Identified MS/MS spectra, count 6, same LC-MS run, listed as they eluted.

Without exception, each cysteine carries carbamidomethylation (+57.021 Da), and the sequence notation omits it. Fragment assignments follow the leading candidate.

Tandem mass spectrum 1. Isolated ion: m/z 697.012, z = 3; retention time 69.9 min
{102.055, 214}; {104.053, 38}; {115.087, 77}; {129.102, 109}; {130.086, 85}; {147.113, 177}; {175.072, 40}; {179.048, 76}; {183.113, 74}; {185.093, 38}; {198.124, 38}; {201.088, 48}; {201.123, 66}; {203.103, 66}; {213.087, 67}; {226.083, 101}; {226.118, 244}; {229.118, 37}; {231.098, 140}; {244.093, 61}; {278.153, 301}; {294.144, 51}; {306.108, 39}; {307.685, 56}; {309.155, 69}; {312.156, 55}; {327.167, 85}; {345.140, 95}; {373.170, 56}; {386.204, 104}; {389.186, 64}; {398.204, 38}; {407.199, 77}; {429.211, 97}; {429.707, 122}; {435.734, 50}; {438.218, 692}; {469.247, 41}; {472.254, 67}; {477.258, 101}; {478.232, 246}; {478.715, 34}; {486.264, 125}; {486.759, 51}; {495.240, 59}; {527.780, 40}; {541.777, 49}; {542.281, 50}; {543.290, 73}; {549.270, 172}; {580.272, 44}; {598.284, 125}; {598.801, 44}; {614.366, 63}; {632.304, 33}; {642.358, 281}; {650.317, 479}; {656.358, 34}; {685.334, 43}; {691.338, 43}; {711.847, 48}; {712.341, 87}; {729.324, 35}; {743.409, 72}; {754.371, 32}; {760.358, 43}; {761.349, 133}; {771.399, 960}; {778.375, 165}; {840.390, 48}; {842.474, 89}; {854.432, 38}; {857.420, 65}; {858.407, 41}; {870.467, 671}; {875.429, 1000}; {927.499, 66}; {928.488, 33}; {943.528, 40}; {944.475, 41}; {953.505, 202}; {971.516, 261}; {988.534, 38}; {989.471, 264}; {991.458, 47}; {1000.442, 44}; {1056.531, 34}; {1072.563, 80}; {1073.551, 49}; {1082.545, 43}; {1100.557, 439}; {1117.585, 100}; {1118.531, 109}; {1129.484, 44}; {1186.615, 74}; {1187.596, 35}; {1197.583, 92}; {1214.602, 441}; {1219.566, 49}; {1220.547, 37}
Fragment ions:
y1 +K: 147.113
y2 +M: 278.153
y3 +E: 407.199
y4 +A: 478.232
y5 +A: 549.270
y6 +T: 650.317
y7 +Q: 778.375
y8 +P: 875.429
y8++: 438.218
y9 +N: 989.471
y9++: 495.240
y11 +TE: 1219.566
b4: 472.254
b5 +A: 543.290
b6 +V: 642.358
b7 +E: 771.399
b7++: 386.204
b8 +V: 870.467
b8++: 435.734
b9 +T: 971.516
b9++: 486.264
b10 +E: 1100.557
b11 +N: 1214.602
y1-H2O: 129.102
y1-NH3: 130.086
y3-H2O: 389.186
y6-H2O: 632.304
y7-NH3: 761.349
y8-H2O: 857.420
y8-NH3: 858.407
y8-H2O++: 429.211
y8-NH3++: 429.707
b7-NH3: 754.371
b9-H2O: 953.505
b9-H2O++: 477.258
b10-H2O: 1082.545
b10-H2O++: 541.777
b11-NH3: 1197.583
b11-H2O++: 598.801
b13-NH3++: 711.847
a2: 175.072
a6: 614.366
a7: 743.409
a8: 842.474
a10: 1072.563
precursor-NH3+++: 691.338
SL-H2O internal: 183.113
PQ-CO internal: 198.124
AE internal: 201.088
SL internal: 201.123
TE-CO internal: 203.103
TE-H2O internal: 213.087
EN-H2O internal: 226.083
PQ internal: 226.118
VE internal: 229.118
TE internal: 231.098
EN internal: 244.093
PQT-H2O internal: 309.155
PQT internal: 327.167
TEN internal: 345.140
TAAE internal: 373.170
PQTA internal: 398.204
PQTAAE internal: 598.284
imm(E): 102.055
imm(M): 104.053
b10-H2O++ 13C: 542.281
Putative peptide: DSLRAVEVTENPQTAAEMK
Posterior probability: 0.99

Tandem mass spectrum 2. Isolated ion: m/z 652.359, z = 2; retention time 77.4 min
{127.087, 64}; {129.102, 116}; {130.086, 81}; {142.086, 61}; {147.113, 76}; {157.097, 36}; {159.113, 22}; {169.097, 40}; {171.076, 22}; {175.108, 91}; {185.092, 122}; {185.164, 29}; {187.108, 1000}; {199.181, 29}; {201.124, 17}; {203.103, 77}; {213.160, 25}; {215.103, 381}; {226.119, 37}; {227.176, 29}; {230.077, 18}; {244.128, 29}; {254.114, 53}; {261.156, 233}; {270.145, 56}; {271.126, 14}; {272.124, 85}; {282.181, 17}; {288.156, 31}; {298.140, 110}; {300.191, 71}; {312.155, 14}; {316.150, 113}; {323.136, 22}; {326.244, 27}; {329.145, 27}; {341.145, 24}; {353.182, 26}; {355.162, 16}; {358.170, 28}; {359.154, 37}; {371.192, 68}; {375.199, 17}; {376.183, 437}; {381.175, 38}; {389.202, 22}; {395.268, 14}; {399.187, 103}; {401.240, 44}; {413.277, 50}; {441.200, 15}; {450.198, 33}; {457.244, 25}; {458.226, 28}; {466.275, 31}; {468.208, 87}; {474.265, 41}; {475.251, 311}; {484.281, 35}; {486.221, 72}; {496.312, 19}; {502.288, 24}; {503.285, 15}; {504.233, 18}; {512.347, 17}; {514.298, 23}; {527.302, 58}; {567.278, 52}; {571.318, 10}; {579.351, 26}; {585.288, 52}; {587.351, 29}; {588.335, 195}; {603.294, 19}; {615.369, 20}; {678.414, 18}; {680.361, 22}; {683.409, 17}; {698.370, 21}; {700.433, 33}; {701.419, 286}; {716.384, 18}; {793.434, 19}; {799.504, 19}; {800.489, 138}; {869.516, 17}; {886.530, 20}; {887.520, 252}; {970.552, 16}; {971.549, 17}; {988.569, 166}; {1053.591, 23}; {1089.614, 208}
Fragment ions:
y1 +K: 147.113
y2 +N: 261.156
y3 +N[Deamidated]: 376.183
y4 +V: 475.251
y5 +I: 588.335
y6 +L: 701.419
y7 +V: 800.489
y8 +S: 887.520
y9 +T: 988.569
y10 +T: 1089.614
b2 +DV: 215.103
b3 +T: 316.150
b5 +TS: 504.233
b6 +V: 603.294
b7 +L: 716.384
y1-H2O: 129.102
y1-NH3: 130.086
y2-NH3: 244.128
y3-H2O: 358.170
y3-NH3: 359.154
y4-H2O: 457.244
y4-NH3: 458.226
y8-H2O: 869.516
y9-H2O: 970.552
y9-NH3: 971.549
b3-H2O: 298.140
b4-H2O: 399.187
b5-H2O: 486.221
b6-H2O: 585.288
b7-H2O: 698.370
a2: 187.108
a3: 288.156
TT-CO internal: 175.108
TT-H2O internal: 185.092
VL-CO internal: 185.164
LI-CO internal: 199.181
VT internal: 201.124
TT internal: 203.103
VL internal: 213.160
LI internal: 227.176
N[Deamidated]N internal: 230.077
SVL-H2O internal: 282.181
SVL internal: 300.191
VLI internal: 326.244
VN[Deamidated]N internal: 329.145
VTTS internal: 389.202
TSVL internal: 401.240
SVLI internal: 413.277
Putative peptide: DVTTSVLIVN[Deamidated]NK
Posterior probability: 0.95

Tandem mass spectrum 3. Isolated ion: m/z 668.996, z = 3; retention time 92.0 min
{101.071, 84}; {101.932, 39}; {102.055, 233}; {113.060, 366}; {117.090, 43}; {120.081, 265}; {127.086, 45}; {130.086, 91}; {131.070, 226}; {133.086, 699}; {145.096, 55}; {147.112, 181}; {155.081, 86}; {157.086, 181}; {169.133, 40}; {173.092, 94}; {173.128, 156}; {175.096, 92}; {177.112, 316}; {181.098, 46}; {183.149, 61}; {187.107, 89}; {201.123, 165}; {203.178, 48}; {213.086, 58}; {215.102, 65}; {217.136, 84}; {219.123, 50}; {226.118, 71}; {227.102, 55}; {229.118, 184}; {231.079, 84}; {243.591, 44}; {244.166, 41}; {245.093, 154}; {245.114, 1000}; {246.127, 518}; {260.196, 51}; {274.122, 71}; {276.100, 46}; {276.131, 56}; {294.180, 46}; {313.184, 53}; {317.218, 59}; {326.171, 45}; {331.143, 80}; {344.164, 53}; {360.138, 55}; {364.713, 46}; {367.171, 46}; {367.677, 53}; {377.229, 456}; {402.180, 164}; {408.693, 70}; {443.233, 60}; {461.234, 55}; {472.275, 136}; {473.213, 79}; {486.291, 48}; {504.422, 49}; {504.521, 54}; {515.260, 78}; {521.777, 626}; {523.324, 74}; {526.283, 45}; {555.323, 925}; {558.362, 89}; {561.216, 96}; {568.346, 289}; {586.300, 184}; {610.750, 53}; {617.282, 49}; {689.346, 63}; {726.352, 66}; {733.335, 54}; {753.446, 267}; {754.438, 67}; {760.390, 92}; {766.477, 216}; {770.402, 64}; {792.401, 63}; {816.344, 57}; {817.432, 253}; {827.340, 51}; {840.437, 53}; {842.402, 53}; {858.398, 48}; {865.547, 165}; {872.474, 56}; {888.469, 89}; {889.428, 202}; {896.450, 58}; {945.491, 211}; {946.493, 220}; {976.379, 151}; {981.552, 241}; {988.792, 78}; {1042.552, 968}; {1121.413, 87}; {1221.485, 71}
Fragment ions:
y1 +K: 147.112
y2 +I: 260.196
y3 +G: 317.218
y5 +LQ: 558.362
y8 +GSD: 817.432
y9 +A: 888.469
y10 +G: 945.491
y11 +P: 1042.552
y11++: 521.777
b2 +CI: 274.122
b3 +G: 331.143
b4 +A: 402.180
b5 +I: 515.260
b6 +A: 586.300
b7 +M[Oxidation]: 733.335
y1-NH3: 130.086
a2: 246.127
PGA internal: 226.118
GAIA internal: 313.184
imm(Q): 101.071
imm(E): 102.055
y10 13C: 946.493
Putative peptide: CIGAIAM[Oxidation]TEPGAGSDLQGIK
Posterior probability: 0.99

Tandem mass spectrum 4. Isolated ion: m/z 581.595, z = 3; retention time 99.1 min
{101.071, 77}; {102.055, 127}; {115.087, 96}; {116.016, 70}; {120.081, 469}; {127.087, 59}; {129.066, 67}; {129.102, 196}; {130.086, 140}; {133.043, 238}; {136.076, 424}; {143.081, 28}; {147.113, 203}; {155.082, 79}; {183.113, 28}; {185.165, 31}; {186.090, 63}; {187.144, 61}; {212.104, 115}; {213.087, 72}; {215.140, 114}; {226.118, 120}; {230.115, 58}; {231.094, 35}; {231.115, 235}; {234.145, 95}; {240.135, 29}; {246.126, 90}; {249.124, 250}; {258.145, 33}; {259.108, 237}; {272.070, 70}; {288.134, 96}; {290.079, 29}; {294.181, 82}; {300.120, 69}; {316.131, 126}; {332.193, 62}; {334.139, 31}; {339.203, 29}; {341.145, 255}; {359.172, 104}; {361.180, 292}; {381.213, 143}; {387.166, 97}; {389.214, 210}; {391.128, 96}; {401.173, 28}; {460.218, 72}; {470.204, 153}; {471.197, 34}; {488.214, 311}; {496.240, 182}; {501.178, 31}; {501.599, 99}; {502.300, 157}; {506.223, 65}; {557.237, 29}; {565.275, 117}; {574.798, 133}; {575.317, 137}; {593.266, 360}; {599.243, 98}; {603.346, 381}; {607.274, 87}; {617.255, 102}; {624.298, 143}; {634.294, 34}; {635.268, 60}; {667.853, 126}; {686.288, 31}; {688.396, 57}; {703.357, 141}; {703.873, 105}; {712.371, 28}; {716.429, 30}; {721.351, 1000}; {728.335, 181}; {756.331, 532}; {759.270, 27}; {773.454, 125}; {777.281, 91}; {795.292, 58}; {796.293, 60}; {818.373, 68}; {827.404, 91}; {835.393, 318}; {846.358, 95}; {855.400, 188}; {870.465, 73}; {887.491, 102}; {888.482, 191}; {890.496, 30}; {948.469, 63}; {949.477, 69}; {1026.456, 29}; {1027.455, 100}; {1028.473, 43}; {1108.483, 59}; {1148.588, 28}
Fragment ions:
y1 +K: 147.113
y2 +S: 234.145
y3 +F: 381.213
y4 +D: 496.240
y5 +Q: 624.298
y6 +P: 721.351
y6++: 361.180
y7 +N: 835.393
y8 +I: 948.469
b3 +EFG: 334.139
b5 +AT: 506.223
b6 +E: 635.268
b7 +C: 795.292
y1-H2O: 129.102
y1-NH3: 130.086
y5-NH3: 607.274
y7-NH3: 818.373
b2-H2O: 259.108
b3-H2O: 316.131
b4-H2O: 387.166
b5-H2O: 488.214
b6-H2O: 617.255
b7-H2O: 777.281
a1: 102.055
a2: 249.124
GAT-H2O internal: 212.104
GAT internal: 230.115
PQD internal: 341.145
TEC internal: 391.128
imm(Q): 101.071
imm(F): 120.081
imm(C(cam)): 133.043
y8 13C: 949.477
Putative peptide: EFGATECINPQDFSK
Posterior probability: 0.99

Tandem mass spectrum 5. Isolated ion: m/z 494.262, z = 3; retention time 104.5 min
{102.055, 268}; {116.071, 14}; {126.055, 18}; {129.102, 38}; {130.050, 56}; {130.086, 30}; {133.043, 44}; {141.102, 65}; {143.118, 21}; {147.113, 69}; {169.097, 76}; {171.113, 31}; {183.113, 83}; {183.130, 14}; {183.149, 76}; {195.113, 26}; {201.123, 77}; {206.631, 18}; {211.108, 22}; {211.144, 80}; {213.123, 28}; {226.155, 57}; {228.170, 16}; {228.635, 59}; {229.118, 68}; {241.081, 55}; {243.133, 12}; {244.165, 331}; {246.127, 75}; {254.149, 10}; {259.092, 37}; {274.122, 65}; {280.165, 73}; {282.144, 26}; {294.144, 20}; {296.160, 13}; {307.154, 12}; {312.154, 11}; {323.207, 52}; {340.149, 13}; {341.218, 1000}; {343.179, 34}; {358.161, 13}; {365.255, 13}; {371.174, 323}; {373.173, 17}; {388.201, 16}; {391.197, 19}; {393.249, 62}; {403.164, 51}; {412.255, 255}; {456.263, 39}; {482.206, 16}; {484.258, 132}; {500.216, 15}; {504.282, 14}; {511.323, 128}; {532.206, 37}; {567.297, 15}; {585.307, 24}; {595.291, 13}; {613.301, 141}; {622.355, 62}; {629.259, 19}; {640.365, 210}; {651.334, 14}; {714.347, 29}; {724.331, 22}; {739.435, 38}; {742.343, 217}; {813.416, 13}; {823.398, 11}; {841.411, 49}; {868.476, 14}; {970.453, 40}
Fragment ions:
y1 +K: 147.113
y2 +P: 244.165
y3 +P: 341.218
y3++: 171.113
y4 +A: 412.255
y4++: 206.631
y5 +V: 511.323
y6 +E: 640.365
y7 +V: 739.435
y8 +E: 868.476
b2 +PL: 211.144
b3 +C: 371.174
b4 +I: 484.258
b5 +E: 613.301
b6 +E: 742.343
b7 +V: 841.411
b8 +E: 970.453
y1-H2O: 129.102
y1-NH3: 130.086
y2-H2O: 226.155
y3-H2O: 323.207
y6-H2O: 622.355
b5-H2O: 595.291
b6-H2O: 724.331
b7-H2O: 823.398
a2: 183.149
a3: 343.179
a4: 456.263
a5: 585.307
a6: 714.347
a7: 813.416
AP-CO internal: 141.102
AP internal: 169.097
PP internal: 195.113
EV-CO internal: 201.123
EV-H2O internal: 211.108
EV internal: 229.118
EE-H2O internal: 241.081
IE internal: 243.133
LC-CO internal: 246.127
EE internal: 259.092
LC internal: 274.122
EEV-H2O internal: 340.149
EEV internal: 358.161
CIE internal: 403.164
CIEE internal: 532.206
imm(E): 102.055
imm(C(cam)): 133.043
Putative peptide: PLCIEEVEVAPPK
Posterior probability: 0.99

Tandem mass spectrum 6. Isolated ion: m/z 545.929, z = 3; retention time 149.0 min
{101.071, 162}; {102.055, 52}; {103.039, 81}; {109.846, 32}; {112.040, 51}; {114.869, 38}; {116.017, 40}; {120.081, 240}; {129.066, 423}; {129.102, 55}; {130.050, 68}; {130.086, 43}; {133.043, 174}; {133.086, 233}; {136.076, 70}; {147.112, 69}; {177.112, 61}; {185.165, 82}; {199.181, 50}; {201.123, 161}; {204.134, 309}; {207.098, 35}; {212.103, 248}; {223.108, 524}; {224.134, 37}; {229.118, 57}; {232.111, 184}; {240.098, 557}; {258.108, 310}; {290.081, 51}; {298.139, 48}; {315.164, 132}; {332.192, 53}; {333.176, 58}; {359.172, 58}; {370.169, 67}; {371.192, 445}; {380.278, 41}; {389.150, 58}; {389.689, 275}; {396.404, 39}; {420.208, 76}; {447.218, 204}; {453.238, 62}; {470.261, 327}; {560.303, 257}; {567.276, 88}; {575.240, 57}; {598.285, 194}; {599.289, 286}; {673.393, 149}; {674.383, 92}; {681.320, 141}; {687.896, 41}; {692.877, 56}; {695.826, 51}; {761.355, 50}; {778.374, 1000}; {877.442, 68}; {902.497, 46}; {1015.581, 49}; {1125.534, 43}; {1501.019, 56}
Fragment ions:
y1 +K: 147.112
y2 +G: 204.134
y3 +E: 333.176
y4 +S: 420.208
y5 +F: 567.276
y6 +N: 681.320
y7 +P: 778.374
y7++: 389.689
y8 +V: 877.442
b1 +[Acetyl]-S: 130.050
b2 +Q: 258.108
b3 +L: 371.192
b4 +V: 470.261
y1-H2O: 129.102
y1-NH3: 130.086
y3-H2O: 315.164
b2-H2O: 240.098
b4-NH3: 453.238
a1: 102.055
VE-CO internal: 201.123
PN internal: 212.103
VE internal: 229.118
EC internal: 290.081
PNF internal: 359.172
VEC internal: 389.150
imm(Q): 101.071
imm(F): 120.081
imm(C(cam)): 133.043
Putative peptide: [Acetyl]-SQLVECVPNFSEGK
Posterior probability: 0.99

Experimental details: Sample organism: Homo sapiens. Recorded for this sample: method: Q Exactive, LC-MS/MS. Digestion of the proteins employed trypsin. Precursor fragmentation: HCD.